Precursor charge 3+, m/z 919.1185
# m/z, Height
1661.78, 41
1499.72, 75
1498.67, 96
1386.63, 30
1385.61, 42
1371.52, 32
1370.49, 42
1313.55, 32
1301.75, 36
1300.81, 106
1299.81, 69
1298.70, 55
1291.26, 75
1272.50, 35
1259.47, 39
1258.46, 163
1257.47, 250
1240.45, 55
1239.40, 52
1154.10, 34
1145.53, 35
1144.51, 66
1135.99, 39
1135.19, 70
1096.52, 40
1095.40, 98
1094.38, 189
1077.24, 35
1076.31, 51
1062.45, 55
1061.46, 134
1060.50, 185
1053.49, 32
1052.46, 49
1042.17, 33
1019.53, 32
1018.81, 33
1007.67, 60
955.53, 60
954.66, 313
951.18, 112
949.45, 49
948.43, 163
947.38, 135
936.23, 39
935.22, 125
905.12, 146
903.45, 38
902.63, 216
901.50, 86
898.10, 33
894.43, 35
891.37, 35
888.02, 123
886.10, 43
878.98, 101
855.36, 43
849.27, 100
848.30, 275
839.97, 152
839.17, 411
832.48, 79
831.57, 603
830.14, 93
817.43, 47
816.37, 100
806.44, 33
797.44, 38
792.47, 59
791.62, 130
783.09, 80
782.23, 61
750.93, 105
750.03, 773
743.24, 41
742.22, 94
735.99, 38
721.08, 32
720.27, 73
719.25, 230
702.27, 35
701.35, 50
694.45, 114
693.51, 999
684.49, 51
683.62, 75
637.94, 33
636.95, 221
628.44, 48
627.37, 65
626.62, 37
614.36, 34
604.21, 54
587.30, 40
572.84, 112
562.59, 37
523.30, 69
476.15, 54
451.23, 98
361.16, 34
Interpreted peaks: y3 at 361.16, y4 at 476.15, y5 at 604.21, y6 at 719.25, y7 at 848.30, y8 at 947.38, y9 at 1094.38, y10 at 1257.47, y11 at 1370.49, y12++ at 742.22, b6 at 948.43, b8 at 1144.51, b8++ at 572.84, b9 at 1272.50, b9++ at 636.95, b10 at 1385.61, b10++ at 693.51, b11 at 1498.67, b11++ at 750.03, b12 at 1661.78, b12++ at 831.57, b13++ at 905.12, b14++ at 954.66, b20++ at 1291.26, y10-NH3 at 1240.45, b5-H2O at 816.37, y6 isotope at 720.27, b5-H2O isotope at 817.43, y7 isotope at 849.27, b6 isotope at 949.45, y9 isotope at 1095.40, b8 isotope at 1145.53, y10 isotope at 1258.46, y11 isotope at 1371.52, b10 isotope at 1386.63, b11 isotope at 1499.72
Putative IDs:
1. [TMTpro]-LEGDDNPVQLIYFVEDQDGER, 0.99
Chemical formula: C114[13C]7H184N28[15N]2O43 | Explained intensity: 57% | From protein: UPF0606 protein KIAA1549 (KIAA1549, Q9HCM3) | Residues: 1230-1250 | Neutral mass: 2754.334 Da

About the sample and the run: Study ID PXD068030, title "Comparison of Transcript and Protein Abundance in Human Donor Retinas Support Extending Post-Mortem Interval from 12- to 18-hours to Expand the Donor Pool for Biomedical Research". Organism: Homo sapiens. The sample: material: retina (macular punch inferior to fovea); mixed in multiplex: post-mortem interval 12 h and 18 h, 7 donors; fraction: high pH fraction 21% acetonitrile. Proteins were cut into peptides with trypsin. Mass spectrometer Orbitrap Eclipse, fragmentation CID. Expect fragment mass errors of up to 0.5 m/z.